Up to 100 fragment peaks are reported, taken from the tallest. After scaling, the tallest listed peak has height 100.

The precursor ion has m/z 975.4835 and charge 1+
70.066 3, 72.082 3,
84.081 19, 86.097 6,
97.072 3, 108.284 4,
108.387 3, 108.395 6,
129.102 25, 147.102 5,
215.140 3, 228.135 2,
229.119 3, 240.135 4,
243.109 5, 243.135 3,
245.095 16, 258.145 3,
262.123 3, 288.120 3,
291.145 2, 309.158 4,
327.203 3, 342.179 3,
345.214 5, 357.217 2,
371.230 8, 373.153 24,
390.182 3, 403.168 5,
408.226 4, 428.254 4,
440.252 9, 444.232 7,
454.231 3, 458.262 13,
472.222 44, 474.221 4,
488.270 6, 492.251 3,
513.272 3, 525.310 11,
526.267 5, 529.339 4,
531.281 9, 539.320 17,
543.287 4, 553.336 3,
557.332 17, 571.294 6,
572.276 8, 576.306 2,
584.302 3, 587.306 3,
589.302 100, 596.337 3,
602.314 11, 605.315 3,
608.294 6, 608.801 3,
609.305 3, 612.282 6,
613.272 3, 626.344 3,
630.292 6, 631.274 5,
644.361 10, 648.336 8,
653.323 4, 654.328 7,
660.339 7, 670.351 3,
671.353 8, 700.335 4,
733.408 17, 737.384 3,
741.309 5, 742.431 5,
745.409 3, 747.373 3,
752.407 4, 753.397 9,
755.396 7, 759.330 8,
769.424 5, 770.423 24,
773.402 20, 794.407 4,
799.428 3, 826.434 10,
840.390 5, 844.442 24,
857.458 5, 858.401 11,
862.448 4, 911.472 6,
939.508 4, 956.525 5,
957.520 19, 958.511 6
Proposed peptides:
1. VESAPM(ox)QVV [almost certain, 99%]
PTMs: oxidation on M6 | Molecular formula: C41H70N10O15S | Error: +2.0 ppm | Bond coverage: 7 of 8 | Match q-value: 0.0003 | Species: Homo sapiens | Neutral mass: 974.476 Da | Stretches of unproven order: V1-E2
Explained peaks:
589.302 → y5
472.222 → internal PM(ox)QV
373.153 → internal PM(ox)Q
858.401 → b8
572.276 → y5-NH3
759.330 → b7
660.339 → y6
840.390 → b8-H2O
631.274 → b6
403.168 → internal SAPM(ox)
345.214 → y3
794.407 → b8-CH4SO
428.254 → y4-CH4SO
288.120 → internal ESA
327.203 → y3-H2O
229.119 → b2
72.082 → immonium V
70.066 → immonium P
596.337 → y6-CH4SO
492.251 → y4
613.272 → b6-H2O
747.373 → y7

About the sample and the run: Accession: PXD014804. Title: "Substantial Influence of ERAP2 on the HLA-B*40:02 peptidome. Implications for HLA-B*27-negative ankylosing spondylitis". The material is from Homo sapiens. Undigested sample; no protease applied. Spectra from Q Exactive, fragmentation method HCD.